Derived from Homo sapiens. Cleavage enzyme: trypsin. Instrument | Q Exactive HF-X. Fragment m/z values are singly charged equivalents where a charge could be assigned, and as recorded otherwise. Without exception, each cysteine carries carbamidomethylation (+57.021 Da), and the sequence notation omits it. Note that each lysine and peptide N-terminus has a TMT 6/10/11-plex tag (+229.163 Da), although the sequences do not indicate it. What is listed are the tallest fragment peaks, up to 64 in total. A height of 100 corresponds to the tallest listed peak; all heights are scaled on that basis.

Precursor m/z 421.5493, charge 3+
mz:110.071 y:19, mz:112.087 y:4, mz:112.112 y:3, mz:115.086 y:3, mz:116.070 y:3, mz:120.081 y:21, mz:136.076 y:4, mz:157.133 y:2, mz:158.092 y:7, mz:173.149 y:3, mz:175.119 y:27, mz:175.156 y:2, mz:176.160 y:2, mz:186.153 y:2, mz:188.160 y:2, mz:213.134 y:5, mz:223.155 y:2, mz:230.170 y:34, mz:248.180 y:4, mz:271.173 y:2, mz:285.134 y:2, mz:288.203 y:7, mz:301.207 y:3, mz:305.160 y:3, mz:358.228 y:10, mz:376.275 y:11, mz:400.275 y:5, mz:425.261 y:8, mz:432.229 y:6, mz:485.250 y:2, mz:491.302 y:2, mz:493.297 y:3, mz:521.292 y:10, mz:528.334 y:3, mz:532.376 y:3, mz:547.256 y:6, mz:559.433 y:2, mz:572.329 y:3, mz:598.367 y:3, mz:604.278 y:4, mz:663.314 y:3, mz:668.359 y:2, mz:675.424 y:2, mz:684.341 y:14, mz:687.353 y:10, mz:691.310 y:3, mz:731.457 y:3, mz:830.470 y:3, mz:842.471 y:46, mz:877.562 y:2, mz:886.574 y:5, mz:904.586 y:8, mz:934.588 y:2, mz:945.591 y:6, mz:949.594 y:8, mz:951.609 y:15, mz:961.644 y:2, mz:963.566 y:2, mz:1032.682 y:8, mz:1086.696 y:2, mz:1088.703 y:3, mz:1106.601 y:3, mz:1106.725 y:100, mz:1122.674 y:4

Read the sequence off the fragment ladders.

The precursor m/z of 421.5493 at charge 3+ translates to a neutral mass of 1261.626 Da.

y ions: C-terminus first, starting mass water plus a proton (19.018):
y1 175.119: +156.101 = R
y2 288.203: +113.084 = L/I
y3 425.261: +137.058 = H
y4 572.329: +147.068 = F
Remainder from the last y ion to MH+: 690.30 = a stretch that the mass alone does not identify

b ions: N-terminus first, starting mass one proton (1.007):
b2 432.229: +431.222 = a mass that would fit A + M, or D + S, after taking off the terminal +229.16
b3 547.256: +115.027 = D
b4 604.278: +57.022 = G
b5 691.310: +87.032 = S

Partial sequence: {431.222}DGSFHLR. L is written for L/I.

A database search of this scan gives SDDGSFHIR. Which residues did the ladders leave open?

Gap 431.222 -> [TMT6plex]-SD (431.222)
Calculated mass 1261.625 Da; observed 1261.626 Da.

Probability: 99%
Ion assignments:
m/z 230.170: cleaved tag
m/z 175.119: y1
m/z 120.081: imm F
m/z 110.071: imm H
m/z 425.261: y3
m/z 288.203: y2
m/z 158.092: y1-17
m/z 547.256: b3
m/z 432.229: b2
m/z 213.134: y3^2
m/z 604.278: b4
m/z 112.087: imm R-17
m/z 572.329: y4
m/z 663.314: a5
m/z 691.310: b5
m/z 271.173: y2-17
m/z 485.250: int. SFHI